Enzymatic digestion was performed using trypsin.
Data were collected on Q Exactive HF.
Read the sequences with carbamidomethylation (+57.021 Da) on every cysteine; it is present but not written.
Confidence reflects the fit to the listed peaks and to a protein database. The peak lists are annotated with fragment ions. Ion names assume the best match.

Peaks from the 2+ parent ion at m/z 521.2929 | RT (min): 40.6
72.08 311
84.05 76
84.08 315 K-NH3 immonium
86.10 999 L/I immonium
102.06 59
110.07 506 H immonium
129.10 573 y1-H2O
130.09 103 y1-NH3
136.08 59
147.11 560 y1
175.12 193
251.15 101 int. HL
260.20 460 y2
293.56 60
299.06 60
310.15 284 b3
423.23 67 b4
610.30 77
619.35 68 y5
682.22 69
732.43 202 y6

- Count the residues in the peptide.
  Number of residues: 9.

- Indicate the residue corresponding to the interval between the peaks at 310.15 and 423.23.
  The gap amounts to 113.08; the matching residue is leucine or isoleucine (L/I) at residue mass 113.08.

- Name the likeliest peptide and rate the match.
  ATHLMIDLK [firm]

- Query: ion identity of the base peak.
  What appears at m/z 86.10 is L/I immonium, namely the immonium ion of leucine or isoleucine.

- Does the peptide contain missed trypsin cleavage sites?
  Count: 0.

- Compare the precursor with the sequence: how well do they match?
  The error is +2.3 ppm relative to the theoretical m/z of 521.2917.

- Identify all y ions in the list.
  y1, y2, y5 and y6.